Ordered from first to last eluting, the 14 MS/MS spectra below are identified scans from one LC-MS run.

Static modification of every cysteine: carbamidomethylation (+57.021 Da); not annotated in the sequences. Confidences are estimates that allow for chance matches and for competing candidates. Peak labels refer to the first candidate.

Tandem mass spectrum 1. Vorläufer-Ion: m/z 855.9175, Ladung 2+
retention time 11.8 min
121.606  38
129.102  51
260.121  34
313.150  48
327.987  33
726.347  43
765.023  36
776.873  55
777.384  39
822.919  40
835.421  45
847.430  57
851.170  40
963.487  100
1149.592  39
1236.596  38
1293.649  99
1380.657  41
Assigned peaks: {"835.421": "y8+", "963.487": "y9+", "1149.592": "y11+", "1236.596": "y12+", "1293.649": "y13+", "1380.657": "y14+", "726.347": "y15++", "776.873": "y16++", "260.121": "b3+", "313.150": "b4-H2O+"}
Matches:
* SATASGSSVQESATGSKR | 90%
Mods: none | Mass error: +1.4 ppm | Bond coverage: 8 of 17 | Protein match: RING-type E3 ubiquitin transferase (100122483, A0A7M7G780)

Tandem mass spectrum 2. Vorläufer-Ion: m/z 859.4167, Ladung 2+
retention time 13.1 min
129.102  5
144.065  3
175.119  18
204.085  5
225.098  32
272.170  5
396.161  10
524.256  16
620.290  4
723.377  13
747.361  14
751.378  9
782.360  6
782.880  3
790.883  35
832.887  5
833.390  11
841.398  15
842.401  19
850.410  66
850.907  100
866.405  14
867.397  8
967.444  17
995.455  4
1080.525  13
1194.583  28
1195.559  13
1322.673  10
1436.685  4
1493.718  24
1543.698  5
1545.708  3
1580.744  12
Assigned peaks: {"175.119": "y1+", "723.377": "y6+", "967.444": "y8+", "1080.525": "y9+", "1194.583": "y10+", "1322.673": "y11+", "1436.685": "y12+", "1493.718": "y13+", "747.361": "y13++", "1580.744": "y14+", "790.883": "y14++", "225.098": "b2+", "396.161": "b4+", "524.256": "b5+", "751.378": "b7+", "866.405": "b8+", "995.455": "b9+", "1543.698": "b14+", "782.360": "y14-NH3++", "620.290": "b6-H2O+", "850.410": "parent-H2O++", "850.907": "parent-NH3++"}
Matches:
* HSGNKNLDESGKFER | 99%
Mods: none | Mass error: +0.5 ppm | Bond coverage: 10 of 14 | Protein match: Apolipophorins (100120378, A0A7M7G5E8)

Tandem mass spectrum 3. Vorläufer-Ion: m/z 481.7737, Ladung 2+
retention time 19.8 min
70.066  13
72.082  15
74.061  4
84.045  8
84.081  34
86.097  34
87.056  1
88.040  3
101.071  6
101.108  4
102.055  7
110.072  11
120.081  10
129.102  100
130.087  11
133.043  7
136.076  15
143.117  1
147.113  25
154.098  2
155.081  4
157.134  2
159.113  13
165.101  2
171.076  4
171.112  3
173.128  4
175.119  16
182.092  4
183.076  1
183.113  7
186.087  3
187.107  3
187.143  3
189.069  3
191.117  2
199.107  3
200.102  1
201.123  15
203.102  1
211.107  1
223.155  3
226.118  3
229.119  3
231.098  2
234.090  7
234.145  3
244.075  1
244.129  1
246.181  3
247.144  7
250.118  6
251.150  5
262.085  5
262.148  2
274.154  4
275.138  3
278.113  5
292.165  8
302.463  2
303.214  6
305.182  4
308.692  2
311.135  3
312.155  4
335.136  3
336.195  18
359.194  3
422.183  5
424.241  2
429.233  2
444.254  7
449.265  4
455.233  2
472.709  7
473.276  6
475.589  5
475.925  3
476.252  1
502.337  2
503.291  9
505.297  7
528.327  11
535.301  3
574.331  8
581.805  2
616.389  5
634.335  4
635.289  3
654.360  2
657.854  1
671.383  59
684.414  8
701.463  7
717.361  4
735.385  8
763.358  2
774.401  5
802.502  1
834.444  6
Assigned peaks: {"175.119": "y1+", "574.331": "y5+", "671.383": "y6+", "336.195": "y6++", "834.444": "y7+", "292.165": "b2+", "654.360": "y6-NH3+", "274.154": "b2-H2O+", "275.138": "b2-NH3+", "101.108": "a1+", "70.066": "imm P", "74.061": "imm T", "84.081": "imm K-NH3", "86.097": "imm L/I", "87.056": "imm N", "136.076": "imm Y"}
Matches:
* KYPTLANR | 98%
Mods: none | Mass error: -1.7 ppm | Bond coverage: 4 of 7

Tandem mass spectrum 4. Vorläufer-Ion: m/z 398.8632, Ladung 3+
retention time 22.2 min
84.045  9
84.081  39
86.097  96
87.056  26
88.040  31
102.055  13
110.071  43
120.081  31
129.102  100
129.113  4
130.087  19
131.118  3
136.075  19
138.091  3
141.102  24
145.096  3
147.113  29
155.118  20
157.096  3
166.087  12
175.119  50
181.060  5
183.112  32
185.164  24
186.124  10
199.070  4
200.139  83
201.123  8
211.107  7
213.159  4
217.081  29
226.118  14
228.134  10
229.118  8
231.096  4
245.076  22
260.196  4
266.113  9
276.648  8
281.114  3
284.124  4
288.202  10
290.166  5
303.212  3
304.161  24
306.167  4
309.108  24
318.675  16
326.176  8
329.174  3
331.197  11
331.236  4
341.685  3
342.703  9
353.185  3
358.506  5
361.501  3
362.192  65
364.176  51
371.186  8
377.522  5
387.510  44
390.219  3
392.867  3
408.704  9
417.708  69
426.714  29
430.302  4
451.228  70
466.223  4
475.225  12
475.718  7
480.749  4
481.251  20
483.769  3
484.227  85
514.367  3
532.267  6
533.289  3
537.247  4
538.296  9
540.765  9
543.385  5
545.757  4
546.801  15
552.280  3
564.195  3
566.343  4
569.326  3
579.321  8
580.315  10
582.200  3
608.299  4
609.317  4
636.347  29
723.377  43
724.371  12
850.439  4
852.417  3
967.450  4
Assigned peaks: {"175.119": "y1+", "304.161": "y2+", "451.228": "y3+", "226.118": "y3++", "579.321": "y4+", "290.166": "y4++", "636.347": "y5+", "318.675": "y5++", "723.377": "y6+", "362.192": "y6++", "852.417": "y7+", "426.714": "y7++", "967.450": "y8+", "484.227": "y8++", "540.765": "y9++", "228.134": "b2+", "353.185": "y6-H2O++", "417.708": "y7-H2O++", "475.225": "y8-H2O++", "475.718": "y8-NH3++", "211.107": "b2-NH3+", "87.056": "a1+", "200.139": "a2+", "186.124": "internal-GK", "199.070": "internal-ES-H2O", "201.123": "internal-LD-CO", "217.081": "internal-ES", "229.118": "internal-LD", "245.076": "internal-DE", "84.045": "imm E-H2O", "84.081": "imm K-NH3", "86.097": "imm L/I", "88.040": "imm D", "102.055": "imm E", "120.081": "imm F", "129.113": "imm R"}
Matches:
* NLDESGKFER | 99%
Mods: none | Mass error: +0.1 ppm | Bond coverage: 9 of 9 | Protein match: Apolipophorins (100120378, A0A7M7G5E8)

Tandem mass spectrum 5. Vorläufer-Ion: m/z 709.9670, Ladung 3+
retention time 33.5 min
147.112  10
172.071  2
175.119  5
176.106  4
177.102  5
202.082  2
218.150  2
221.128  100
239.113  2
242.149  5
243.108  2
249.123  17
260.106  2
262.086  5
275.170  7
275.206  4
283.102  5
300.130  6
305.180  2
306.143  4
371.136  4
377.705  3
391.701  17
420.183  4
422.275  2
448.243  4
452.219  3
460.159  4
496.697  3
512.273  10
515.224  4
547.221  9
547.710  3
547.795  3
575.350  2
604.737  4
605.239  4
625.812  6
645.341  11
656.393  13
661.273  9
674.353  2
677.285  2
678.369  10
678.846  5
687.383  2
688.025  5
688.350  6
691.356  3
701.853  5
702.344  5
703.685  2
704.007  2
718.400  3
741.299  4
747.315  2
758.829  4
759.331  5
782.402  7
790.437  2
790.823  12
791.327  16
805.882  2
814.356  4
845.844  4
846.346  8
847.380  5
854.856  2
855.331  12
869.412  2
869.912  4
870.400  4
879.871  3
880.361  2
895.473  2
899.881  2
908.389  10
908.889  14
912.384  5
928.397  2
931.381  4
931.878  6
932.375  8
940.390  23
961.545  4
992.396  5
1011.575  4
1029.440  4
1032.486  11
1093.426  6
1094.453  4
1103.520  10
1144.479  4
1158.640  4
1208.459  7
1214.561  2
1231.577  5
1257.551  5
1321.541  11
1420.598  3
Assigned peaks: {"147.112": "y1+", "305.180": "y3+", "452.219": "y4+", "741.299": "y6+", "855.331": "y7+", "992.396": "y8+", "496.697": "y8++", "1093.426": "y9+", "547.221": "y9++", "1208.459": "y10+", "604.737": "y10++", "1321.541": "y11+", "661.273": "y11++", "1420.598": "y12+", "790.823": "y13++", "854.856": "y14++", "940.390": "y16++", "249.123": "b2+", "306.143": "b3+", "420.183": "b4+", "677.285": "y6-CH4SO+", "791.327": "y7-CH4SO+", "1029.440": "y9-CH4SO+", "515.224": "y9-CH4SO++", "1257.551": "y11-CH4SO+", "758.829": "y13-CH4SO++", "845.844": "y14-H2O++", "846.346": "y14-NH3++", "908.389": "y16-CH4SO++", "931.381": "y16-H2O++", "931.878": "b16-H2O++", "221.128": "a2+", "172.071": "internal-GN", "239.113": "internal-TH", "243.108": "internal-NQ", "260.106": "internal-CV", "300.130": "internal-GNQ", "460.159": "internal-GNQC", "605.239": "y10++ M+1", "759.331": "y13-CH4SO++ M+1", "908.889": "y16-CH4SO++ M+1", "932.375": "b16-H2O++ M+1"}
Matches:
* TFGNQCVLDTHNCEM[+15.9949]GTK | 99%
Mods: oxidation on M15 | Mass error: -1.3 ppm | Bond coverage: 14 of 17 | Protein match: Kazal-like domain-containing protein (100119245, A0A7M7G2M4)

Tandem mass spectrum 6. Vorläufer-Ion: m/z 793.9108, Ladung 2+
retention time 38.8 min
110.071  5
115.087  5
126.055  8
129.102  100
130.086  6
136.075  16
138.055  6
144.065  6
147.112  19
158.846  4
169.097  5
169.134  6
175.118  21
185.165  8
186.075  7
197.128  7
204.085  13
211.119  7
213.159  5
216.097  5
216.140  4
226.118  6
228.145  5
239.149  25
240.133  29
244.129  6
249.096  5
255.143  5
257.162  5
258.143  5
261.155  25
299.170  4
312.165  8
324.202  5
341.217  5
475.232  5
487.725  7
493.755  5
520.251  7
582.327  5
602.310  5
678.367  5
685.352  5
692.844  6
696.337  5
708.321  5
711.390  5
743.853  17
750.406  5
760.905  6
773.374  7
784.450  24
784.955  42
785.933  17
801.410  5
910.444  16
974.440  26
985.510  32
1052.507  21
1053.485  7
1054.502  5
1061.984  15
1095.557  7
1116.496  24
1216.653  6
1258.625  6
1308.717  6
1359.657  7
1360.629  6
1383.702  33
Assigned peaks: {"175.118": "y1+", "985.510": "y9+", "1359.657": "y12+", "228.145": "b2+", "602.310": "b5+", "1095.557": "b10+", "1258.625": "b11+", "255.143": "y2-NH3+", "312.165": "y3-NH3+", "475.232": "y4-NH3+", "211.119": "b2-NH3+", "324.202": "b3-NH3+", "136.075": "imm Y"}
Matches:
* ARLTCPPEVAYGPR | 90%
Mods: only the fixed ones | Mass error: +2.2 ppm | Bond coverage: 5 of 13 | Protein match: peptidylprolyl isomerase (100119136, A0A7M7HDK8)

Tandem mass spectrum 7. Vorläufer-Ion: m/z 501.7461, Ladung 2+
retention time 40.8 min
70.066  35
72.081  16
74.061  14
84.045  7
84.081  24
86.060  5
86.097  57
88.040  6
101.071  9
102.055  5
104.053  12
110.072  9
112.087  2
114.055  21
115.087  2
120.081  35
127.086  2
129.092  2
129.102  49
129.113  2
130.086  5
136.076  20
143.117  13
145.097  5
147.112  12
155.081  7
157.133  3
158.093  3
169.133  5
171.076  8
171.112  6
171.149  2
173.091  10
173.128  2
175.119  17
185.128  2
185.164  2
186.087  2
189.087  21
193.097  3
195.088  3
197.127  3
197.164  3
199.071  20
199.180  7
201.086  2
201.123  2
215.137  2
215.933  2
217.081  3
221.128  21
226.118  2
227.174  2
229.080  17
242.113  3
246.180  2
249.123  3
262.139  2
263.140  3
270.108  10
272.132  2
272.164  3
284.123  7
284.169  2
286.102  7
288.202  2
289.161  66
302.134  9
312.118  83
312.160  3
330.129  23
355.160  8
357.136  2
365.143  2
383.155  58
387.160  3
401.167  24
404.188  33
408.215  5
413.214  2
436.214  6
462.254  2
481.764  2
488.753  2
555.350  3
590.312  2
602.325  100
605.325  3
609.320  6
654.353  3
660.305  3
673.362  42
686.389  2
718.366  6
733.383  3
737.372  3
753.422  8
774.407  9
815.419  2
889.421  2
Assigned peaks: {"175.119": "y1+", "289.161": "y3+", "404.188": "y4+", "602.325": "y6+", "673.362": "y7+", "774.407": "y8+", "114.055": "b1+", "229.080": "b2+", "330.129": "b3+", "401.167": "b4+", "158.093": "y1-NH3+", "272.132": "y3-NH3+", "387.160": "y4-NH3+", "436.214": "y9-H2O++", "312.118": "b3-H2O+", "383.155": "b4-H2O+", "86.060": "a1+", "201.086": "a2+", "302.134": "a3+", "143.117": "internal-AV-CO", "145.097": "internal-TA-CO", "155.081": "internal-TA-H2O", "171.112": "internal-AV", "173.091": "internal-TA", "189.087": "internal-DT-CO", "199.071": "internal-DT-H2O", "217.081": "internal-DT", "72.081": "imm V", "74.061": "imm T", "88.040": "imm D", "112.087": "imm R-NH3", "129.113": "imm R"}
Matches:
* [+42.0106]-ADTAVVDGGR | 99%
Mods: acetylation on the N-terminus | Mass error: -0.1 ppm | Bond coverage: 7 of 9 | Protein match: PCI domain-containing protein (100115111, A0A7M7G9N7)
Probably co-isolated: KIAELMPGASGAEVK (3+), giving y1+ 147.112, y2+ 246.180, b5+ 555.350, y6+ 590.312, b6+ 686.389, y8+ 718.366, y9+ 815.419

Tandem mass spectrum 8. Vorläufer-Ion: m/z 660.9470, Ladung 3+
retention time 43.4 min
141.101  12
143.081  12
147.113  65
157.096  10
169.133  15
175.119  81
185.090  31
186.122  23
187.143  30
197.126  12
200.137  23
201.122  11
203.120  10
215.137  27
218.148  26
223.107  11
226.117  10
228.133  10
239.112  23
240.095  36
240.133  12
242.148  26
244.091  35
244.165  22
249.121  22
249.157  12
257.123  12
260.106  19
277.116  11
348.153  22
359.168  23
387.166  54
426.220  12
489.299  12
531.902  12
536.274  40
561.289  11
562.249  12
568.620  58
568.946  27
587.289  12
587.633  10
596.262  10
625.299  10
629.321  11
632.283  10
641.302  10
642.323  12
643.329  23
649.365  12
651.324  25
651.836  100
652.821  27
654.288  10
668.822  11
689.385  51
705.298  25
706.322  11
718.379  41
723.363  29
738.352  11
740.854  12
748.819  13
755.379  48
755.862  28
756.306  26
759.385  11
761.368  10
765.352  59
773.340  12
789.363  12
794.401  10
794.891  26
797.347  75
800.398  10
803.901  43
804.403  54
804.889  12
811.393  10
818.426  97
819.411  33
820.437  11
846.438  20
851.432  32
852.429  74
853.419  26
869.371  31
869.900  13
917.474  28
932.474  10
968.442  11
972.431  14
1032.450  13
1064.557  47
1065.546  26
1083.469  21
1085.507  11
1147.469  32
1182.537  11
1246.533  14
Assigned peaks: {"175.119": "y1+", "596.262": "y4+", "756.306": "y5+", "869.371": "y6+", "1032.450": "y7+", "1147.469": "y8+", "1246.533": "y9+", "705.298": "y10++", "748.819": "y11++", "797.347": "y12++", "244.091": "b3+", "968.442": "y7-CH4SO+", "1083.469": "y8-CH4SO+", "1182.537": "y9-CH4SO+"}
Matches:
* GADGSPSYVDYLCHM[+15.9949]HR | 90%
Mods: oxidation on M15 | Mass error: -3.2 ppm | Bond coverage: 11 of 16 | Protein match: Protein transport protein Sec24C (100116665, A0A7M7H476)

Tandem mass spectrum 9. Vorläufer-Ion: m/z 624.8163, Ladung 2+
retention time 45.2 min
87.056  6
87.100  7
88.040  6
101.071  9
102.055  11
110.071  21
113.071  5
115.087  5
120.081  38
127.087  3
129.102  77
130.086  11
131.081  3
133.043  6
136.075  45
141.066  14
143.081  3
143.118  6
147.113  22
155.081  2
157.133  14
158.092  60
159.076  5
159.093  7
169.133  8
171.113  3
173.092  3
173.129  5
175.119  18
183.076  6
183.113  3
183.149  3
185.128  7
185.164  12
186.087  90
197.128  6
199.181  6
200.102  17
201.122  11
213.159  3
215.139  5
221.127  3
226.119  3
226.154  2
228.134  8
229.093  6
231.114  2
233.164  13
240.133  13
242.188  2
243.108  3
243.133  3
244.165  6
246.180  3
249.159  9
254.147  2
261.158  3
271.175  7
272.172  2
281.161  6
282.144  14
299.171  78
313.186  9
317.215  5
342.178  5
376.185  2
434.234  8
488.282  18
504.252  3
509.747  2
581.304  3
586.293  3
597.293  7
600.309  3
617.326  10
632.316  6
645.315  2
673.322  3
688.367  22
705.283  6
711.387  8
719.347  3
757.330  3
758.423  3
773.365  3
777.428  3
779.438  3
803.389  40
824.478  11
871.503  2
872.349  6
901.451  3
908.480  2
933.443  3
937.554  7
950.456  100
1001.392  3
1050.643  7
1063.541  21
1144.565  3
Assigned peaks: {"147.113": "y1+", "246.180": "y2+", "317.215": "y3+", "488.282": "y5+", "617.326": "y6+", "688.367": "y7+", "803.389": "y8+", "950.456": "y9+", "1063.541": "y10+", "186.087": "b2+", "299.171": "b3+", "129.102": "y1-H2O+", "130.086": "y1-NH3+", "281.161": "b3-H2O+", "282.144": "b3-NH3+", "87.056": "a1+", "158.092": "a2+", "271.175": "a3+", "143.118": "internal-AV-CO", "157.133": "internal-AI-CO", "171.113": "internal-AV", "185.128": "internal-AI", "233.164": "internal-IF-CO", "243.108": "internal-GNA", "261.158": "internal-IF", "342.178": "internal-GNAV", "376.185": "internal-IFD", "88.040": "imm D", "102.055": "imm E", "120.081": "imm F"}
Matches:
* NAIFDAEGNAVK | 99%
Mods: none | Mass error: +2.7 ppm | Bond coverage: 9 of 11

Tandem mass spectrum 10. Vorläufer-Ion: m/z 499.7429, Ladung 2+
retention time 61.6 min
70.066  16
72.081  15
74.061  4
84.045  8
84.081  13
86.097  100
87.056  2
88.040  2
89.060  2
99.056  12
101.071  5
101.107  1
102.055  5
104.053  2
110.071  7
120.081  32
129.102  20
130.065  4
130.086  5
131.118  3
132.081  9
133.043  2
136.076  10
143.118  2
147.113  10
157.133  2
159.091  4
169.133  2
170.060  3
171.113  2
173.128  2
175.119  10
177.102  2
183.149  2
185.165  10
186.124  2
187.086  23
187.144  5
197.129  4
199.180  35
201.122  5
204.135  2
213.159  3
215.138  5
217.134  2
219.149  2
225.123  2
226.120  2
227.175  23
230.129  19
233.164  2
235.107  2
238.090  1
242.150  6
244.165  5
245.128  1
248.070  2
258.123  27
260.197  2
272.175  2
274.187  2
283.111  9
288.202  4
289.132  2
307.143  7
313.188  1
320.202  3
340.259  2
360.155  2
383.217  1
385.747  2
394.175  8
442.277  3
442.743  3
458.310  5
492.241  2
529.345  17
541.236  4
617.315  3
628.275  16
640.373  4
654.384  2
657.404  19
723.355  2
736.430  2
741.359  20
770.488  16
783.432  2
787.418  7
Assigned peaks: {"147.113": "y1+", "307.143": "y2+", "394.175": "y3+", "628.275": "y5+", "741.359": "y6+", "258.123": "b2+", "129.102": "y1-H2O+", "130.086": "y1-NH3+", "289.132": "y2-H2O+", "723.355": "y6-H2O+", "230.129": "a2+", "84.081": "imm K-NH3", "86.097": "imm L/I", "101.107": "imm K", "120.081": "imm F", "133.043": "imm C(cam)", "159.091": "imm W"}
Matches:
* AWLSFSCK | 99%
Mods: only the fixed ones | Mass error: +2.1 ppm | Bond coverage: 5 of 7 | Protein match: Hcy-binding domain-containing protein (A0A7M7G745)
Probably co-isolated: LLIQAAIVR (2+), giving y1+ 175.119, b2+ 227.175, y2+ 274.187, b3+ 340.259, y4+ 458.310, y5+ 529.345, y6+ 657.404, y7+ 770.488

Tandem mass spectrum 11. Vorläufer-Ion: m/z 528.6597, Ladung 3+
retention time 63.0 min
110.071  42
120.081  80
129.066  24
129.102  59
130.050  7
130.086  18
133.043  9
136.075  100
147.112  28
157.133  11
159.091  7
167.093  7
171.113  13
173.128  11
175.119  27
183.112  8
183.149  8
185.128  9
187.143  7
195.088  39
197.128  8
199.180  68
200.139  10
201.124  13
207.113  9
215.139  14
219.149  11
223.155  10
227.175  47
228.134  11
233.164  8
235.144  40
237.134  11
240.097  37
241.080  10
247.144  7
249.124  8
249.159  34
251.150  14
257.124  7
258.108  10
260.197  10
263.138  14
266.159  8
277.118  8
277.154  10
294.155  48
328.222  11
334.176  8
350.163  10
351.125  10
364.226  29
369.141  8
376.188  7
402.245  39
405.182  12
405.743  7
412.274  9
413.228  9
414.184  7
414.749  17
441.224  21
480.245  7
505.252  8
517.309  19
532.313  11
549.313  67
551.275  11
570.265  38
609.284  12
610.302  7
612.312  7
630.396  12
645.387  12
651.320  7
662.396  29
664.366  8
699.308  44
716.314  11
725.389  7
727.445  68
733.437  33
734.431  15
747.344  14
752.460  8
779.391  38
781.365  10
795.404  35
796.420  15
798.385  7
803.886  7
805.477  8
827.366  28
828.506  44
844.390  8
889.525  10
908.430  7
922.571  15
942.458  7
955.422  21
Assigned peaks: {"175.119": "y1+", "402.245": "y4+", "549.313": "y5+", "662.396": "y6+", "733.437": "y7+", "889.525": "y9+", "129.102": "b2++", "752.460": "b7+", "922.571": "b9+", "120.081": "imm F"}
Matches:
* KKEPVIGVAIFGLGR | 99%
Mods: none | Mass error: +0.9 ppm | Bond coverage: 8 of 14 | Protein match: Inositol 2-dehydrogenase (100120331, A0A7M7HEE9)
Probably co-isolated: LITPLTLQR (2+), giving b2+ 227.175, b3+ 328.222, y4+ 517.309, y5+ 630.396, y6+ 727.445

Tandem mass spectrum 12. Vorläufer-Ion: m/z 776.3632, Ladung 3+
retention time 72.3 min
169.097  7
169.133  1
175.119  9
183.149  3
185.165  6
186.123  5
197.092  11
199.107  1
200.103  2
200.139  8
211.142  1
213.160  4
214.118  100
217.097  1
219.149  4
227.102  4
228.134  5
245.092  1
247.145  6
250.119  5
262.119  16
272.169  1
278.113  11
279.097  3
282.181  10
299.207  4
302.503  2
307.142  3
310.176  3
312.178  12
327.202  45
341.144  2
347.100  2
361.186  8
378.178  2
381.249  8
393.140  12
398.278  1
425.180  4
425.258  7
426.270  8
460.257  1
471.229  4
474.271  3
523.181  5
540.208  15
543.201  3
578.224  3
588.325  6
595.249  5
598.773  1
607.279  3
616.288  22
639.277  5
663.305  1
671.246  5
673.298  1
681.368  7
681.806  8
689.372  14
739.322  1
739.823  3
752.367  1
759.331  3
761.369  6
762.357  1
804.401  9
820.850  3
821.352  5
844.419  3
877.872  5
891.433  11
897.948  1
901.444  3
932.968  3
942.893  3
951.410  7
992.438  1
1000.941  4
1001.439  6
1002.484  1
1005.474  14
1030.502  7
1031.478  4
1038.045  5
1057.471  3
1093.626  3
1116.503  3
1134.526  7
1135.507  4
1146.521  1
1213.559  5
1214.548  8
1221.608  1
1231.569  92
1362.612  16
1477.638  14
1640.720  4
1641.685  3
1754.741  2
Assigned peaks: {"175.119": "y1+", "312.178": "y2+", "425.258": "y3+", "588.325": "y4+", "689.372": "y5+", "804.401": "y6+", "891.433": "y7+", "1005.474": "y8+", "1134.526": "y9+", "1231.569": "y10+", "616.288": "y10++", "1362.612": "y11+", "681.806": "y11++", "1477.638": "y12+", "739.322": "y12++", "820.850": "y13++", "1754.741": "y14+", "877.872": "y14++", "951.410": "y15++", "1000.941": "y16++", "214.118": "b2+", "327.202": "b3+", "426.270": "b4+", "1116.503": "y9-H2O+", "1213.559": "y10-H2O+", "1214.548": "y10-NH3+", "607.279": "y10-H2O++", "673.298": "y11-NH3++", "942.893": "y15-NH3++", "992.438": "y16-NH3++", "197.092": "b2-NH3+", "310.176": "b3-NH3+", "186.123": "a2+", "299.207": "a3+", "398.278": "a4+", "185.165": "internal-IV-CO", "199.107": "internal-PE-CO", "200.139": "internal-NI-CO", "213.160": "internal-IV", "219.149": "internal-VF-CO", "227.102": "internal-PE", "228.134": "internal-NI", "247.145": "internal-VF", "250.119": "internal-NY-CO", "262.119": "internal-FN", "278.113": "internal-NY", "279.097": "internal-YD", "341.144": "internal-PEN", "361.186": "internal-VFN", "393.140": "internal-NYD", "425.180": "internal-FNY", "474.271": "internal-NIVF", "540.208": "internal-FNYD", "543.201": "internal-PENSD", "821.352": "y13++ M+1", "1001.439": "y16++ M+1"}
Matches:
* VNIVFNYDMPENSDTYLHR | 99%
Mods: none | Mass error: -0.5 ppm | Bond coverage: 17 of 18

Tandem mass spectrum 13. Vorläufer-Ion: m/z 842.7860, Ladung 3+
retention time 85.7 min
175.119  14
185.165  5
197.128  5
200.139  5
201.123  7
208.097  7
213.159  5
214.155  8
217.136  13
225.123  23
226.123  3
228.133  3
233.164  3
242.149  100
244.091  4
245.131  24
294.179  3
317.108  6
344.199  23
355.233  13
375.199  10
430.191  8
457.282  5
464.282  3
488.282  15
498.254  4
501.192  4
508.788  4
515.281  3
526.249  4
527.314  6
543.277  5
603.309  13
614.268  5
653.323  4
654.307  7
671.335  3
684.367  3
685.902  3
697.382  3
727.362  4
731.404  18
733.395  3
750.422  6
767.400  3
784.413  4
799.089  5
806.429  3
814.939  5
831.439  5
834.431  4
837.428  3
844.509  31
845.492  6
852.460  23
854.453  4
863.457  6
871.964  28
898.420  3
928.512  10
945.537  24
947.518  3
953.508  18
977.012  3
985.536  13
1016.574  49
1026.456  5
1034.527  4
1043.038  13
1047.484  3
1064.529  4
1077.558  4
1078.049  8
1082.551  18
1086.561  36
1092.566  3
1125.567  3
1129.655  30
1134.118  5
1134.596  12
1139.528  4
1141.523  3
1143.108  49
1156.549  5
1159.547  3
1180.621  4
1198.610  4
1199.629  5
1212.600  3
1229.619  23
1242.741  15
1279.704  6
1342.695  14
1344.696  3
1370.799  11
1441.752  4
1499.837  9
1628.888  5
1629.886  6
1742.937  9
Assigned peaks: {"175.119": "y1+", "375.199": "y3+", "488.282": "y4+", "603.309": "y5+", "731.404": "y6+", "945.537": "y8+", "1016.574": "y9+", "508.788": "y9++", "1129.655": "y10+", "1242.741": "y11+", "1370.799": "y12+", "685.902": "y12++", "1499.837": "y13+", "750.422": "y13++", "1628.888": "y14+", "814.939": "y14++", "1742.937": "y15+", "871.964": "y15++", "928.512": "y16++", "985.536": "y17++", "1043.038": "y18++", "1086.561": "y19++", "1143.108": "y20++", "242.149": "b2+", "355.233": "b3+", "671.335": "b6+", "784.413": "b7+", "1156.549": "b10+", "806.429": "y14-NH3++", "863.457": "y15-NH3++", "977.012": "y17-NH3++", "1034.527": "y18-NH3++", "1077.558": "y19-H2O++", "1078.049": "y19-NH3++", "1134.596": "y20-NH3++", "1198.610": "y21-NH3++", "225.123": "b2-NH3+", "653.323": "b6-H2O+", "654.307": "b6-NH3+", "767.400": "b7-NH3+", "1139.528": "b10-NH3+", "953.508": "b17-H2O++", "214.155": "a2+", "200.139": "internal-NI-CO", "201.123": "internal-LS", "228.133": "internal-NI", "244.091": "internal-NE", "317.108": "internal-SDN", "430.191": "internal-LSDN", "501.192": "internal-NEEQ", "226.123": "b2-NH3+ M+1", "1629.886": "y14+ M+1"}
Matches:
* LQLSDNINEEQLIATIKDIAER | 99%
Mods: none | Mass error: +1.0 ppm | Bond coverage: 18 of 21

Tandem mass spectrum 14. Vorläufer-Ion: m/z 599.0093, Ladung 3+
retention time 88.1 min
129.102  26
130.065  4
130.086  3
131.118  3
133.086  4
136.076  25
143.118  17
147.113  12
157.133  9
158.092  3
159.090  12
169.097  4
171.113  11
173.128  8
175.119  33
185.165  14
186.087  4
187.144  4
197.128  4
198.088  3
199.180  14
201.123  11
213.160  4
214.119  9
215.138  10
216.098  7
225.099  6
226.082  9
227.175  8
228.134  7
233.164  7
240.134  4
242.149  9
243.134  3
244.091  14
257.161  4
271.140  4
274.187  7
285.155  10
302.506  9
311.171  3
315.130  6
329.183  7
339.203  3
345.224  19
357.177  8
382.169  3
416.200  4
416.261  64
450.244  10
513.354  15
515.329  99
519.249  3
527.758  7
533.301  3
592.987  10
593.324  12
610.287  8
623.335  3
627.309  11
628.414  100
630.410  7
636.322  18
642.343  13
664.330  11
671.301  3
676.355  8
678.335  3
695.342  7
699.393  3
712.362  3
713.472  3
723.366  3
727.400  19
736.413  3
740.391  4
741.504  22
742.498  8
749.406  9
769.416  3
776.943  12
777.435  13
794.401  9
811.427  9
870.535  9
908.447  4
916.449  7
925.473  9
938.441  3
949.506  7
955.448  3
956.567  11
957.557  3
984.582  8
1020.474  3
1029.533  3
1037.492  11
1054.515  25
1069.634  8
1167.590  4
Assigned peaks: {"175.119": "y1+", "274.187": "y2+", "345.224": "y3+", "416.261": "y4+", "515.329": "y5+", "628.414": "y6+", "741.504": "y7+", "870.535": "y8+", "984.582": "y9+", "214.119": "b2+", "271.140": "b3+", "627.309": "b6+", "740.391": "b7+", "811.427": "b8+", "925.473": "b9+", "1054.515": "b10+", "1167.590": "b11+", "158.092": "y1-NH3+", "257.161": "y2-NH3+", "610.287": "b6-NH3+", "723.366": "b7-NH3+", "794.401": "b8-NH3+", "908.447": "b9-NH3+", "1037.492": "b10-NH3+", "143.118": "internal-GL-CO", "171.113": "internal-GL", "185.165": "internal-LV-CO", "186.087": "internal-AN", "199.180": "internal-LL-CO", "213.160": "internal-LV", "215.138": "internal-EL-CO", "216.098": "internal-NE-CO", "226.082": "internal-NE-H2O", "227.175": "internal-LL", "228.134": "internal-LN", "242.149": "internal-VAA", "243.134": "internal-EL", "244.091": "internal-NE", "285.155": "internal-NGL", "315.130": "internal-ANE", "357.177": "internal-LNE"}
Matches:
* VNGLNELANELLVAAVR | 99%
Mods: none | Mass error: +3.4 ppm | Bond coverage: 13 of 16 | Protein match: BTB domain-containing protein (A0A7M7Q8P1)

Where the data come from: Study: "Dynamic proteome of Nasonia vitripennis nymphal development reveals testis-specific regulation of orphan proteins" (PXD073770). Organism: Nasonia vitripennis. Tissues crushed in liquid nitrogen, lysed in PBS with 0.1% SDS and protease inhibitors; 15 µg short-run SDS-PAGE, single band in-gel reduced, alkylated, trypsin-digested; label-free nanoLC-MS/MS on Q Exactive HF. Enzyme: trypsin. Analysis was carried out on Q Exactive HF.